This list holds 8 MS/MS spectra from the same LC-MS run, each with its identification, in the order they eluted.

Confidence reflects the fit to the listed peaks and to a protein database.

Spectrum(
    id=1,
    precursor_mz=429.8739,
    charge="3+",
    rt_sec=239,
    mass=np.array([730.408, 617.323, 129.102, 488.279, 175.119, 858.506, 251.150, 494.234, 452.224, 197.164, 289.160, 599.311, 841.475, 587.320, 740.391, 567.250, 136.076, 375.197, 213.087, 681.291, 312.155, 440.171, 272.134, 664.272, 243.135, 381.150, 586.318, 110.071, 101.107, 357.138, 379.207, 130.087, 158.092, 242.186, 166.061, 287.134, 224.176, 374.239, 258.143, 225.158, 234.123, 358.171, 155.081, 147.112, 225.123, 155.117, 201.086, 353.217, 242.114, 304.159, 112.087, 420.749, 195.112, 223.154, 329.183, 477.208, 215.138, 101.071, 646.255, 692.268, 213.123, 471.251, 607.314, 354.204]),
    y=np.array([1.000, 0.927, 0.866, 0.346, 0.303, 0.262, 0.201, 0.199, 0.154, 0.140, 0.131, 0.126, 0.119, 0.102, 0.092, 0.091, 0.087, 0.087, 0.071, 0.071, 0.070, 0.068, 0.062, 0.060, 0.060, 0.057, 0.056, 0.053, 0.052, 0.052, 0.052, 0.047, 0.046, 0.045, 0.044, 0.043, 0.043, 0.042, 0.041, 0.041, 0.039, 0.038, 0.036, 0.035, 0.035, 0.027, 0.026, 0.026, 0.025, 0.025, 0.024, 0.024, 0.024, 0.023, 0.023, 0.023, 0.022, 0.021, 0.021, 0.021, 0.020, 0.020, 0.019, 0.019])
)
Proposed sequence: LHQDINDYNR (confidence 99%)
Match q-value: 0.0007
Fragment ions: {"imm Q": 101.07, "imm H": 110.07, "imm R-NH3": 112.09, "imm Y": 136.08, "y1-NH3": 158.09, "y1": 175.12, "a2": 223.15, "b2": 251.15, "y2-NH3": 272.13, "y2": 289.16, "b5^2+": 304.16, "b3": 379.21, "int. HQD": 381.15, "y3": 452.22, "b4-NH3": 477.21, "b4": 494.23, "y4": 567.25, "b5": 607.31, "y5-NH3": 664.27, "y5": 681.29}

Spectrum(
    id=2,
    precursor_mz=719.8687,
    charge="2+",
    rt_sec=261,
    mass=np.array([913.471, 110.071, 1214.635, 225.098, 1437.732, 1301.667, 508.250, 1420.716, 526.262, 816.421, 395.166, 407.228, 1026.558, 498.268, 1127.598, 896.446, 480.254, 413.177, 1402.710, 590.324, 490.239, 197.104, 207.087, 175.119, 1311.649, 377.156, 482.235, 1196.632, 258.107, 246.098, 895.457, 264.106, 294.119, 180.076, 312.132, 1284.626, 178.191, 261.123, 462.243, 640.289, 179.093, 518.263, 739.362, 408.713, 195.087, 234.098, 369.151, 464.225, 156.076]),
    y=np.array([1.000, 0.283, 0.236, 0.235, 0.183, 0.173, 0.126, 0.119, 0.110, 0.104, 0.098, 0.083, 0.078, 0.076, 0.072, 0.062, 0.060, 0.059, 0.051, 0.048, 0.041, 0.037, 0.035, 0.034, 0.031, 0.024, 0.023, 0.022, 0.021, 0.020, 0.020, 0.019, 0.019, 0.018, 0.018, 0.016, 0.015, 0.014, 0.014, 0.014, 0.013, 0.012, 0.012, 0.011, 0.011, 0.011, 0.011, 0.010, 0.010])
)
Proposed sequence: HSSTLPPESTQVR (confidence 99%)
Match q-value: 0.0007
Fragment ions: {"imm H": 110.07, "y1": 175.12, "a2": 197.10, "b2-H2O": 207.09, "b2": 225.10, "b3-H2O": 294.12, "b3": 312.13, "b4-H2O": 395.17, "y7^2+": 408.71, "b4": 413.18, "a5": 498.27, "b5-H2O": 508.25, "b5": 526.26, "y5": 590.32, "int. PPESTQ": 640.29, "y7": 816.42, "y8-H2O": 895.46, "y8-NH3": 896.45, "y8": 913.47, "y9": 1026.56, "y10": 1127.60, "y11-H2O": 1196.63, "y11": 1214.64, "y12": 1301.67}

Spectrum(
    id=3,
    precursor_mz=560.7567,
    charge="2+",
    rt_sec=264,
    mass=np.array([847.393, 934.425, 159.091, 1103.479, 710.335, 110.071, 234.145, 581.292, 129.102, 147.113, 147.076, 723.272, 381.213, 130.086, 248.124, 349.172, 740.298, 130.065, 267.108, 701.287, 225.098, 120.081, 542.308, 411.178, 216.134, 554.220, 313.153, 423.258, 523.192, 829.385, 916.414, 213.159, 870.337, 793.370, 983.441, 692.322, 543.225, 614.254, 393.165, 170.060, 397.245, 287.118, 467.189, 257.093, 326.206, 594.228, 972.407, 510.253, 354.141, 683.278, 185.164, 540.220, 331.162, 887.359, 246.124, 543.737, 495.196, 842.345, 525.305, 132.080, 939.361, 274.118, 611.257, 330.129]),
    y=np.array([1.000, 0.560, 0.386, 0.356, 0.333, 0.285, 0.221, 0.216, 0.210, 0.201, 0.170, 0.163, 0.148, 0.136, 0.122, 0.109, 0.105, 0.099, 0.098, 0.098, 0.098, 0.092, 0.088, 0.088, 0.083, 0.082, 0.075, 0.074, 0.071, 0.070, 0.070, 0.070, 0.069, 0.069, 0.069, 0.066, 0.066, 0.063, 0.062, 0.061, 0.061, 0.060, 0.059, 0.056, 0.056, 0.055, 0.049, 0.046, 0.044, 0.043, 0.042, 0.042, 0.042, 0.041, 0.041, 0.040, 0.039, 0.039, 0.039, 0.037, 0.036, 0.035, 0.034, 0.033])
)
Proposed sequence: WSHEAEFSK (confidence 99%)
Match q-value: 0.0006
Fragment ions: {"imm H": 110.07, "imm F": 120.08, "y1-H2O": 129.10, "y1-NH3": 130.09, "y1": 147.11, "imm W": 159.09, "y2-H2O": 216.13, "int. SH": 225.10, "y2": 234.15, "a2": 246.12, "int. HE": 267.11, "b2": 274.12, "int. EAE": 330.13, "int. SHE": 354.14, "y3": 381.21, "b3-H2O": 393.17, "b3": 411.18, "int. HEAE": 467.19, "y4": 510.25, "b4": 540.22, "y5": 581.29, "b5": 611.26, "y6-H2O": 692.32, "y6": 710.34, "b6": 740.30, "y7-H2O": 829.39, "y7": 847.39, "b7": 887.36, "y8-H2O": 916.41, "y8": 934.43}

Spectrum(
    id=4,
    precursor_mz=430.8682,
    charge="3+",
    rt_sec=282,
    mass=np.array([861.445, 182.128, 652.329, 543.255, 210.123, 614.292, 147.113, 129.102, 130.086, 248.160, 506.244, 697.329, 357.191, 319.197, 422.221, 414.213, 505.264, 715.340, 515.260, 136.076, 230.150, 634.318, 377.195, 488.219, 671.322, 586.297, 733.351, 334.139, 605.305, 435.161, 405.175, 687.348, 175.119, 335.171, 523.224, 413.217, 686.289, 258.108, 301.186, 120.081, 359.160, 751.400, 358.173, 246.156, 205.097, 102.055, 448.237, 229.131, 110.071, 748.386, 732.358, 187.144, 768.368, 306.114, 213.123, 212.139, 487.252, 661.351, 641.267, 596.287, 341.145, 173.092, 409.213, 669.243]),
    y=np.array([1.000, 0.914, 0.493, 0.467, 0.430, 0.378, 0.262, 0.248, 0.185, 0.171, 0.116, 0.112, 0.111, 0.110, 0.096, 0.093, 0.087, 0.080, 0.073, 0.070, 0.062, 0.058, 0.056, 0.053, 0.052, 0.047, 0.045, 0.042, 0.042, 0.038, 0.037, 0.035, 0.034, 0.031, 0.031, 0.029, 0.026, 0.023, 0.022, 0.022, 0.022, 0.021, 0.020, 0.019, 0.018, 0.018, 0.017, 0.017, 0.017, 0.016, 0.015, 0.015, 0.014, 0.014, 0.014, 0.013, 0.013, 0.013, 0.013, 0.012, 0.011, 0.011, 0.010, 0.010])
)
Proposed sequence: QGHEAYVEMAR (confidence 90%)
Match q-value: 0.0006
Fragment ions: {"imm E": 102.06, "imm H": 110.07, "imm Y": 136.08, "y1": 175.12, "y2-NH3": 229.13, "y2": 246.16, "y3": 377.20, "b4-NH3": 435.16, "b5": 523.22, "y5": 605.31, "b6": 686.29, "y6": 768.37}

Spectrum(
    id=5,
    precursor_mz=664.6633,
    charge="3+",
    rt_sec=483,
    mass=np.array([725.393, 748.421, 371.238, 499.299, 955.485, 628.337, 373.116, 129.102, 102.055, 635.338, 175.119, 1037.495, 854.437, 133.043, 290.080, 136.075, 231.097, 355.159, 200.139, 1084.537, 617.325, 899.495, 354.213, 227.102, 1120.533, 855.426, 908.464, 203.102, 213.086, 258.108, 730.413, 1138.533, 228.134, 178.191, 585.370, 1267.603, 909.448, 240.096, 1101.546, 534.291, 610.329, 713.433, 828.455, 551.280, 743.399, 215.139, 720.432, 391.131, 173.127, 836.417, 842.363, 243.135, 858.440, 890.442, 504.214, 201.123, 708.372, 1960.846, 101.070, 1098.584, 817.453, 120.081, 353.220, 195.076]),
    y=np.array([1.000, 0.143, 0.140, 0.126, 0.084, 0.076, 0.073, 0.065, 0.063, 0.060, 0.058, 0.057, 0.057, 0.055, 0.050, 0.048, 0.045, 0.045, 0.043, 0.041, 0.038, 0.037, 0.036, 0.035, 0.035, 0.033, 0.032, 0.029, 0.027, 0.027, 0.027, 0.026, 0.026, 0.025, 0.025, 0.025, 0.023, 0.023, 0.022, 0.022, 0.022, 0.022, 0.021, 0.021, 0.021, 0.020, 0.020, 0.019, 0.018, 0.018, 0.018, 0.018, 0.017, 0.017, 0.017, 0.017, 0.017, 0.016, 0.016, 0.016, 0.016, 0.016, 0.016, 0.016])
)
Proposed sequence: KLEYTIC[Carbamidomethyl]ETEPEQPVR (confidence 99%)
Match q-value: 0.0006
Fragment ions: {"imm Q": 101.07, "imm E": 102.06, "imm C(cam)": 133.04, "imm Y": 136.08, "y1": 175.12, "int. ET-CO": 203.10, "int. ET-H2O": 213.09, "int. TI": 215.14, "int. EP": 227.10, "int. ET": 231.10, "int. EQ-H2O": 240.10, "int. LE": 243.14, "int. EQ": 258.11, "int. C[Carbamidomethyl]E": 290.08, "b3-H2O": 353.22, "y3-NH3": 354.21, "int. PEQ": 355.16, "y3": 371.24, "int. C[Carbamidomethyl]ET-H2O": 373.12, "int. C[Carbamidomethyl]ET": 391.13, "y4": 499.30, "int. TIC[Carbamidomethyl]E": 504.21, "b4": 534.29, "int. PEQPV": 551.28, "y5-H2O": 610.33, "b5-H2O": 617.33, "y5": 628.34, "b5": 635.34, "y6-NH3": 708.37, "a6": 720.43, "y6": 725.39, "b6-H2O": 730.41, "b6": 748.42, "y7-H2O": 836.42, "y7": 854.44, "b7-H2O": 890.44, "b7": 908.46, "b15^2+": 909.45, "y8": 955.49, "b8": 1037.50, "y9": 1084.54, "b9-H2O": 1120.53, "b9": 1138.53, "b10": 1267.60}

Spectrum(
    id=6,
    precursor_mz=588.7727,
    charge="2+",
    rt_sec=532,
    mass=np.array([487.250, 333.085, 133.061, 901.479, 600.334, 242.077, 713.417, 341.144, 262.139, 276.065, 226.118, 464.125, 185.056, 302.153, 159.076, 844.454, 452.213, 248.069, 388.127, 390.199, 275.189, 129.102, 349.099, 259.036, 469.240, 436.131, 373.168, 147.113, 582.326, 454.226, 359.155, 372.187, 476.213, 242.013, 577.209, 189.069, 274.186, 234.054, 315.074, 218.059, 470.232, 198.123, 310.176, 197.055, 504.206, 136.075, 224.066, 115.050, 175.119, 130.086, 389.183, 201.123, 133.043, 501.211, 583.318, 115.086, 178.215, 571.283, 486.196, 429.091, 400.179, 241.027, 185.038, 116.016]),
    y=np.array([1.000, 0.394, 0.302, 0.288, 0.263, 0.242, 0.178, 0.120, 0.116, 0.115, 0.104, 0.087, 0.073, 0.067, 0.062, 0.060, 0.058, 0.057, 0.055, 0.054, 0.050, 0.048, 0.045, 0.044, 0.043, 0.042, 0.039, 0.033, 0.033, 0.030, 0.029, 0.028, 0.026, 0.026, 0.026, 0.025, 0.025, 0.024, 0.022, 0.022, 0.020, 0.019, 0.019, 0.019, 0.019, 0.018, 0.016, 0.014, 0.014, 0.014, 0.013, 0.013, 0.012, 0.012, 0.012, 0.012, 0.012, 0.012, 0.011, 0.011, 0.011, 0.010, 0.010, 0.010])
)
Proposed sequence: DC[Carbamidomethyl]GMILPQDK (confidence 99%)
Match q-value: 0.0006
Fragment ions: {"y1-H2O": 129.10, "y1-NH3": 130.09, "imm C(cam)": 133.04, "y1": 147.11, "int. GM": 189.07, "int. PQ-CO": 198.12, "int. C[Carbamidomethyl]G": 218.06, "int. PQ": 226.12, "a2": 248.07, "y2": 262.14, "b2": 276.07, "int. GMI": 302.15, "b3-H2O": 315.07, "b3": 333.09, "int. PQD": 341.14, "int. C[Carbamidomethyl]GM": 349.10, "y3-H2O": 372.19, "y3-NH3": 373.17, "y3": 390.20, "a4": 436.13, "int. LPQD": 454.23, "b4": 464.13, "y4-H2O": 469.24, "y4": 487.25, "b5": 577.21, "y5-H2O": 582.33, "y5": 600.33, "y6": 713.42, "y7": 844.45, "y8": 901.48}

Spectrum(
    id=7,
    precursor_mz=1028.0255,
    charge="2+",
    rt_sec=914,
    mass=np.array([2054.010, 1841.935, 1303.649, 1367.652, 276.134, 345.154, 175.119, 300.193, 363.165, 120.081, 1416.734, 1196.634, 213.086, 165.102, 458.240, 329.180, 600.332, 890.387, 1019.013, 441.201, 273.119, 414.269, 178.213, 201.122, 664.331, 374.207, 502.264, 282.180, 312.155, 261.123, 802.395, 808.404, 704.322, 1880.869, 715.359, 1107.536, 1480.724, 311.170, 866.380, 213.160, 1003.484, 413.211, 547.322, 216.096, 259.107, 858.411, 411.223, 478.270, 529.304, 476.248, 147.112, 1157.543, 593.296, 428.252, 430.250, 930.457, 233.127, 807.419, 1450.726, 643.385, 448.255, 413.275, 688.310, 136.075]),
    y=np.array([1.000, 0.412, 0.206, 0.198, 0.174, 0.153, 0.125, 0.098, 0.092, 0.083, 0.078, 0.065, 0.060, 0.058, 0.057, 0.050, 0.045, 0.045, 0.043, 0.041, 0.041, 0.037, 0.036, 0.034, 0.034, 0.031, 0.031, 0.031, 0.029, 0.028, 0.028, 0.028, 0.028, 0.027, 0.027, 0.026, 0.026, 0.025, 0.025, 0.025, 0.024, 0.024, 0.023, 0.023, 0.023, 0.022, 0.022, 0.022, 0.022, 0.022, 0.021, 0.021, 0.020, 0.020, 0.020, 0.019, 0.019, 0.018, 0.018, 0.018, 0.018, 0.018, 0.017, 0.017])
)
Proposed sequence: FQSLVLPYLQSDADM[Oxidation]ALK (confidence 99%)
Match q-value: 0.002
Fragment ions: {"imm F": 120.08, "imm Y": 136.08, "y1": 147.11, "b2-NH3": 259.11, "b2": 276.13, "int. SLV-H2O": 282.18, "int. SLV": 300.19, "int. QSL-H2O": 311.17, "int. QSL": 329.18, "b3-H2O": 345.15, "b3": 363.17, "int. LPY": 374.21, "int. SLVL": 413.28, "y4-CH4SO": 414.27, "int. QSLV": 428.25, "a4": 448.26, "b4-H2O": 458.24, "b4": 476.25, "y4": 478.27, "int. PYLQ": 502.26, "y5": 593.30, "y6-CH4SO": 600.33, "y6": 664.33, "int. PYLQSD": 704.32, "y7-CH4SO": 715.36, "y8-CH4SO": 802.40, "y8": 866.38, "precursor-H2O^2+": 1019.01, "y10": 1107.54, "y12-CH4SO": 1303.65, "y12": 1367.65, "y13-CH4SO": 1416.73, "y13": 1480.72}

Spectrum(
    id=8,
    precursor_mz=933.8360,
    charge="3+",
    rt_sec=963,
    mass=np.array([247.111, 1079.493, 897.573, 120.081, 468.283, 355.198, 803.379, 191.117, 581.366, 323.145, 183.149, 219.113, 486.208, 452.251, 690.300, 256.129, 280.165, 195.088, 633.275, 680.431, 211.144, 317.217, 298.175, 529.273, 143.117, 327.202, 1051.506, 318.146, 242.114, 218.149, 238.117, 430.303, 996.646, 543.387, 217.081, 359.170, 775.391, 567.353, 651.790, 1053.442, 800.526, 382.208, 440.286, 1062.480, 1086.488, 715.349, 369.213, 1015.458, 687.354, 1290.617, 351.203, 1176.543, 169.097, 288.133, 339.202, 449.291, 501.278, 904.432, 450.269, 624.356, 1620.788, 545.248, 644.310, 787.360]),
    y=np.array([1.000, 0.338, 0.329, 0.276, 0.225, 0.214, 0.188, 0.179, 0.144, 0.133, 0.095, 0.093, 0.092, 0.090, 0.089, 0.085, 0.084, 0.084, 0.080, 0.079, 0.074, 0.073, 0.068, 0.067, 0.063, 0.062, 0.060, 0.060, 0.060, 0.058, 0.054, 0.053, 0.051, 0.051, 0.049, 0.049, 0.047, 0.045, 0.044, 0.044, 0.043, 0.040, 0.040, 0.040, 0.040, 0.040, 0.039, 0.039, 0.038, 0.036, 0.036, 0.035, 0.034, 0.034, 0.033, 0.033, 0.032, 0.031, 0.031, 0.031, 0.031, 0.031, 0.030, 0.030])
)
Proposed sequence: AFSEADM[Oxidation]ERPLQELGLVPSAVLIVAK (confidence 90%)
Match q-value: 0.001
Fragment ions: {"imm F": 120.08, "a2": 191.12, "y2": 218.15, "b2": 219.11, "int. PSA-H2O": 238.12, "int. PSA": 256.13, "b3-H2O": 288.13, "y3": 317.22, "int. PLQ": 339.20, "int. VPSA": 355.20, "y4": 430.30, "y9-H2O^2+": 440.29, "y9^2+": 449.29, "int. PSAVL": 468.28, "y5": 543.39, "int. PSAVLI": 581.37, "y8": 800.53, "y9": 897.57, "y10": 996.65, "b9": 1053.44, "b10-CH4SO": 1086.49}

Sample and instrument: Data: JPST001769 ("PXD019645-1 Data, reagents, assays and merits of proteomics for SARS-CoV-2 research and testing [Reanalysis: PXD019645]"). Digestion protease: trypsin. The peptides were measured on Orbitrap Fusion Lumos.